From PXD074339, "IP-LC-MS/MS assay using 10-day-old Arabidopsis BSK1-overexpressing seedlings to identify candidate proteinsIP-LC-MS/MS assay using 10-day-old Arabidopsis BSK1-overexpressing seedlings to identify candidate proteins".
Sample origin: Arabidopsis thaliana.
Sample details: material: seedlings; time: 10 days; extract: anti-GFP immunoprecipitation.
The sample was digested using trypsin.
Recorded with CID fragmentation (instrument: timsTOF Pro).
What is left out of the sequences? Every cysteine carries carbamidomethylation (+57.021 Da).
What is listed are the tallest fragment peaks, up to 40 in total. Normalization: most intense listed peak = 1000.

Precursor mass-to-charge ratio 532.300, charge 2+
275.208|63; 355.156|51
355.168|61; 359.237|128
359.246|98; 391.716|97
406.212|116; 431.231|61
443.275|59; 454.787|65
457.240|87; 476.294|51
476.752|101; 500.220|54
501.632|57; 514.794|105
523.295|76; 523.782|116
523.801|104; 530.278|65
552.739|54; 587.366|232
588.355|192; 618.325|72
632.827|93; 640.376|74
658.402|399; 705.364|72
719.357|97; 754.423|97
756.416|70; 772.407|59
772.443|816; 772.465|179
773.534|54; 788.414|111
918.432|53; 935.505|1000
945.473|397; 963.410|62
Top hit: KYNALDALR
Estimated probability: 98%
Other contenders: nothing close
Modifications: none
Chemical formula: C47H78N14O14
Intensity explained: 55%
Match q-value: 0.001
Residues the ladder does not order: L5-D6, A7-R9
Annotated peaks: 359.237 = y_3+ +ALR, 587.366 = y_5+ +LD, 658.402 = y_6+ +A, 772.443 = y_7+ +N, 935.505 = y_8+ +Y, 406.212 = b_3+ +KYN, 705.364 = b_6+ +ALD, 457.240 = y_4-NH3+, 640.376 = y_6-H2O+, 754.423 = y_7-H2O+, 523.295 = parent-H2O++, 523.782 = parent-NH3++